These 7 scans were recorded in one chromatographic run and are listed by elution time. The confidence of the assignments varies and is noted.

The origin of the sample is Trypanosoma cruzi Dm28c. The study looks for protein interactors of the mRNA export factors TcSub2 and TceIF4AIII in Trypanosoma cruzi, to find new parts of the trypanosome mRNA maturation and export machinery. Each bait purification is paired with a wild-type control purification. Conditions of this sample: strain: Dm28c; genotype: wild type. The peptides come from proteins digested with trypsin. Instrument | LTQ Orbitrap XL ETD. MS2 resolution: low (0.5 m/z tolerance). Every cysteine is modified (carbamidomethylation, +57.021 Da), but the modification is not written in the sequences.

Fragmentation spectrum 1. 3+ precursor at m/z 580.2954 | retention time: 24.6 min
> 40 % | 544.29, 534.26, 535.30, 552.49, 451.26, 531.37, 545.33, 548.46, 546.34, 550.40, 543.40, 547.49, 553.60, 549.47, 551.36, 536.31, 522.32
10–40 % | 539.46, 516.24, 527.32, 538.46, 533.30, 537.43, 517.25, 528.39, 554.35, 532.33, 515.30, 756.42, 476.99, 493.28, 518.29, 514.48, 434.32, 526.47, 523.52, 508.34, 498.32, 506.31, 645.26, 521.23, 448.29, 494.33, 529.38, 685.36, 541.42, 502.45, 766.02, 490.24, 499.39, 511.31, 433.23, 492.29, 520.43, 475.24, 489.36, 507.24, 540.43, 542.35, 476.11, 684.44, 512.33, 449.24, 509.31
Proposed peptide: HASHLVAAGPDATAHQR
Probability: 90%
Next best: n/a
Chemical formula: C73H115N27O23
Cleavages seen: 6 of 16
Ions assigned: y9 2+ 476.99, b6 645.26, y8 2+ 448.29, y15 2+ 766.02, y4 511.31, b4 433.23

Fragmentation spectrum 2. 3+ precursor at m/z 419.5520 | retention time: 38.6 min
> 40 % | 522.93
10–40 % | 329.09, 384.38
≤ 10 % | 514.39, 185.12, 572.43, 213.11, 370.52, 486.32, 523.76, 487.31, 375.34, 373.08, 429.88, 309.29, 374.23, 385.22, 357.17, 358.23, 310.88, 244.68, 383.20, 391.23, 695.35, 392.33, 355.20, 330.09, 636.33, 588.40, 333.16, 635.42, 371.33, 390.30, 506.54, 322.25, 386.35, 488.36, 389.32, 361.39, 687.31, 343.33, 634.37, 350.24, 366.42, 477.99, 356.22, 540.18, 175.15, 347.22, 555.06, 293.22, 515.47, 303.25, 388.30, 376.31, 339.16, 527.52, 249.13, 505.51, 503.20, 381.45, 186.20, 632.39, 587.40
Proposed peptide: IVWYEAHPGGK
Probability: 95%
Next best: n/a
Chemical formula: C60H85N15O15
Cleavages seen: 4 of 10
Ions assigned: y9 2+ 522.93, a2 185.12, y10 2+ 572.43, b2 213.11, y8 2+ 429.88, y7 695.35

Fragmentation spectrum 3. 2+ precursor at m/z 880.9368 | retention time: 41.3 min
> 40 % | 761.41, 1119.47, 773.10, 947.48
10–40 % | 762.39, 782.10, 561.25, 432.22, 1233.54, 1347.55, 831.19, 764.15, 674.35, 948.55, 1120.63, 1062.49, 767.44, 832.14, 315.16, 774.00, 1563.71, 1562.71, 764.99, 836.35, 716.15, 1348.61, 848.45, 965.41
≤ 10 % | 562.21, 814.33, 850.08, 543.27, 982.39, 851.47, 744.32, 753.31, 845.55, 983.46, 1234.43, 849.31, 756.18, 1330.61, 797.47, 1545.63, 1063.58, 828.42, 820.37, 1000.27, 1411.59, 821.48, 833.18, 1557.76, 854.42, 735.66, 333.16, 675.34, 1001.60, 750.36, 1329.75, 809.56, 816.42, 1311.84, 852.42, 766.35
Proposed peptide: VVGGTNNGDSVSLEVEGK
Probability: 99%
Next best: n/a
Chemical formula: C72H121N21O30
Cleavages seen: 13 of 17
Ions assigned: y7 761.41, y11 1119.47, y16-H2O 2+ 773.10, y9 947.48, y7 13C 762.39, y16 2+ 782.10, y5 561.25, y4 432.22, y12 1233.54, y13 1347.55, y6 674.35, y9 13C 948.55, y11 13C 1120.63, y10 1062.49, y3-H2O 315.16, y16 13C 1563.71, y16 1562.71, y13 13C 1348.61, y5 13C 562.21, b9 814.33, y5-H2O 543.27, b11-H2O 982.39, y15 2+ 753.31, y12 13C 1234.43, y13-NH3 1330.61, y16-NH3 1545.63, y10 13C 1063.58, b15-NH3 1411.59, b16 1557.76, y3 333.16, y6 13C 675.34

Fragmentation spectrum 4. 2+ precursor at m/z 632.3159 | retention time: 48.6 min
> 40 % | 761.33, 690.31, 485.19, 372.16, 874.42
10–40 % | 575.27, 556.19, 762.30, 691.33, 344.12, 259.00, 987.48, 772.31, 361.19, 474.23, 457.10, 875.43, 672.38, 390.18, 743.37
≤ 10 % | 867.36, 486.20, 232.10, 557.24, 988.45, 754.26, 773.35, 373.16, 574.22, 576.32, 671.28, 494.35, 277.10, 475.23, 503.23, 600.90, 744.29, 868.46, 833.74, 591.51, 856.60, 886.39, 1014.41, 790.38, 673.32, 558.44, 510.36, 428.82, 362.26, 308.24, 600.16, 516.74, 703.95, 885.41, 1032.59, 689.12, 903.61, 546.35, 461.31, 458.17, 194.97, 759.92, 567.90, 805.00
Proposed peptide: EM[+15.9949]ILADTLEGR
Probability: 99%
Next best: n/a
Chemical formula: C52H90N14O20S
Cleavages seen: 8 of 10
Ions assigned: y7 761.33, y6 690.31, b4-H2O 485.19, b3-H2O 372.16, y8 874.42, y5 575.27, b5-H2O 556.19, y7 13C 762.30, y6 13C 691.33, y3-NH3 344.12, b2-H2O 259.00, y9 987.48, b7-H2O 772.31, y3 361.19, y4 474.23, y8 13C 875.43, y6-H2O 672.38, b3 390.18, y7-H2O 743.37, b4-H2O 13C 486.20, y2 232.10, y9 13C 988.45, b7-H2O 13C 773.35, b3-H2O 13C 373.16, b5 574.22, y5 13C 576.32, b6-H2O 671.28, y9 2+ 494.35, b2 277.10, b4 503.23, b8-NH3 886.39, b9-H2O 1014.41, b7 790.38, b8-H2O 885.41

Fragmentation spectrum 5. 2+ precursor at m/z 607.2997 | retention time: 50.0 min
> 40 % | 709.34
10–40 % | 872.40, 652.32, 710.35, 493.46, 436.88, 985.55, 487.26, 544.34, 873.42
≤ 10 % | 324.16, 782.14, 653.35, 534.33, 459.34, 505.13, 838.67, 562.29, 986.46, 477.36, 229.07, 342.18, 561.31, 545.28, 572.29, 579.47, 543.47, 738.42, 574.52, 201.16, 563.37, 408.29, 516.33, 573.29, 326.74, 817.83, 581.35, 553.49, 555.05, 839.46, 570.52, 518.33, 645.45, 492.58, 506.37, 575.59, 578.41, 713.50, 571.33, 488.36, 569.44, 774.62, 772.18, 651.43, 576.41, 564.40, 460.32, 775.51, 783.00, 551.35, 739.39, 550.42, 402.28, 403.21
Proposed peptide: EVLYGPFCTK
Probability: 99%
Next best: n/a
Chemical formula: C56H84N12O16S
Cleavages seen: 5 of 9
Ions assigned: y6 709.34, y7 872.40, y5 652.32, y6 13C 710.35, y8 2+ 493.46, y7 2+ 436.88, y8 985.55, b4-H2O 487.26, b5-H2O 544.34, y7 13C 873.42, b3-H2O 324.16, y5 13C 653.35, b5 562.29, y8 13C 986.46, a4 477.36, b2 229.07, b3 342.18, b5-H2O 13C 545.28, a2 201.16, y3 408.29, b4-H2O 13C 488.36

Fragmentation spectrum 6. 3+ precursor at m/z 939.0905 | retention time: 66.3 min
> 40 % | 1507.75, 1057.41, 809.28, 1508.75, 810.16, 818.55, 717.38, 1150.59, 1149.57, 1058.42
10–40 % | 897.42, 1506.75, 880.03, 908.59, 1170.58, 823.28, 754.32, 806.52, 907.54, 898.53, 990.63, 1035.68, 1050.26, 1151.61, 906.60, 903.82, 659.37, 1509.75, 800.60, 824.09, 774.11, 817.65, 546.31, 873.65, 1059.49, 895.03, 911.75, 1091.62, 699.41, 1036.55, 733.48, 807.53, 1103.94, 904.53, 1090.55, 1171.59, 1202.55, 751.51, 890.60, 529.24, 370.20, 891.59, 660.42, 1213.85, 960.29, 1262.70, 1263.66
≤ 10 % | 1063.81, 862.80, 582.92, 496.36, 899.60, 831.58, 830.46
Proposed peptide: CLSAADVPTDATTADGVICPFDDFTR
Probability: 60%
Next best: n/a
Ions assigned: y8 1057.41, b7 717.38, y8 13C 1058.42, y7 897.42, b18 2+ 880.03, y9 1170.58, b17 2+ 823.28, y7 13C 898.53, y19 2+ 1050.26, y6 800.60, b16 2+ 774.11, b7-H2O 699.41, y9 13C 1171.59, b12 1202.55, y8 2+ 529.24, b19 2+ 960.29

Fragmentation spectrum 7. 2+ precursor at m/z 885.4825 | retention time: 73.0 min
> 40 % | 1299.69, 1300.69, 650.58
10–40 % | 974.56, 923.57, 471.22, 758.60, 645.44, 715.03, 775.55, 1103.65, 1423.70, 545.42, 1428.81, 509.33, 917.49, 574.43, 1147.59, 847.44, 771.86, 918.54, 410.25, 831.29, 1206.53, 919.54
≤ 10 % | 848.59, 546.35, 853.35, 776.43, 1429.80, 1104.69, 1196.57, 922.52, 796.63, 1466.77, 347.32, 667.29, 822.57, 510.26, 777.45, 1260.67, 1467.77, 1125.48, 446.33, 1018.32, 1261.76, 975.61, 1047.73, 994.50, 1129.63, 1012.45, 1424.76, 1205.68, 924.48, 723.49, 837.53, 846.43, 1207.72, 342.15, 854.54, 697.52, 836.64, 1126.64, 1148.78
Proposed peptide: DLLEPVESELAQVSIK
Probability: 99%
Next best: n/a
Chemical formula: C78H132N18O28
Cleavages seen: 9 of 15
Ions assigned: y12 1299.69, y12 13C 1300.69, y12 2+ 650.58, y9 974.56, b4 471.22, y7 758.60, y6 645.44, y13 2+ 715.03, y10 1103.65, b13 1423.70, y13 1428.81, y5 574.43, y13 13C 1429.80, y10 13C 1104.69, b11 1196.57, b7 796.63, y3 347.32, b6 667.29, b10 1125.48, y4 446.33, y9 13C 975.61, b9-H2O 994.50, b9 1012.45, b13 13C 1424.76, b3 342.15, b10 13C 1126.64